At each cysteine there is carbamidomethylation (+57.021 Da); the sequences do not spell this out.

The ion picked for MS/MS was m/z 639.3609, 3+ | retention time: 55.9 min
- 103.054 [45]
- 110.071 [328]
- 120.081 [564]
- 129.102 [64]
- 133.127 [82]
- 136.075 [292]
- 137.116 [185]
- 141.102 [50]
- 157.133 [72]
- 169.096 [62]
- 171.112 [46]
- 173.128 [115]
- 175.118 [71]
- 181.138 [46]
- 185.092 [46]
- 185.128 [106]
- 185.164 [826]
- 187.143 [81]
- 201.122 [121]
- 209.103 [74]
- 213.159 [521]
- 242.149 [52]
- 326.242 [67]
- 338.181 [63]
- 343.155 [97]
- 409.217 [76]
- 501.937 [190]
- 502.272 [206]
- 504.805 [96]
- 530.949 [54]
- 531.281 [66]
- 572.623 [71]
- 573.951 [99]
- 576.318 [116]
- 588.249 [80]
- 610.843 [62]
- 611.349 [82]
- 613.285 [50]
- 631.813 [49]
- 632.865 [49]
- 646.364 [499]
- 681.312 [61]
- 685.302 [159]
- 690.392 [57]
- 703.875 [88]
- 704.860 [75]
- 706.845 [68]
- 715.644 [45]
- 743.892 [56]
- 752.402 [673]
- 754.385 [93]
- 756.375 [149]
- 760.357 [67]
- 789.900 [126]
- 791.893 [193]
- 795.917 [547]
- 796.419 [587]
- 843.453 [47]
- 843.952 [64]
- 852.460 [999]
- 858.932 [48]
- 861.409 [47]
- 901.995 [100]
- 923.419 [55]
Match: LVLSPDAPDRATHLIAAR, firm
Elemental formula: C84H142N26O25
Precursor error: -1.6 ppm
Matched intensity: 62%
Species: Homo sapiens
Stretches of unproven order: P8-D9, R10-A17
Interpreted peaks: 110.071 = imm H; 141.102 = int(AP-28); 157.133 = int(IA-28); 169.096 = int(AP); 173.128 = int(LS-28); 175.118 = y1; 185.092 = int(SP); 185.128 = int(IA); 185.164 = a2; 201.122 = int(LS); 213.159 = b2; 326.242 = b3; 504.805 = y9(2+); 530.949 = y15(3+); 531.281 = y15(3+) isotope; 610.843 = y11(2+); 611.349 = y11(2+) isotope; 646.364 = y12(2+); 703.875 = y13(2+); 752.402 = y14(2+); 795.917 = y15(2+); 796.419 = y15(2+) isotope; 843.453 = y16-18(2+); 843.952 = y16-17(2+); 852.460 = y16(2+); 901.995 = y17(2+)

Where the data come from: Species of origin: Homo sapiens. Recorded for this sample: extract: whole proteome; method: triplex SILAC (light/medium/heavy), basic reversed-phase fractionation, Q Exactive; silac mix: light lenalidomide 1 uM, medium lenalidomide 10 uM, heavy DMSO; fraction: 14. The sample was digested using trypsin. Fragment ions were generated by HCD.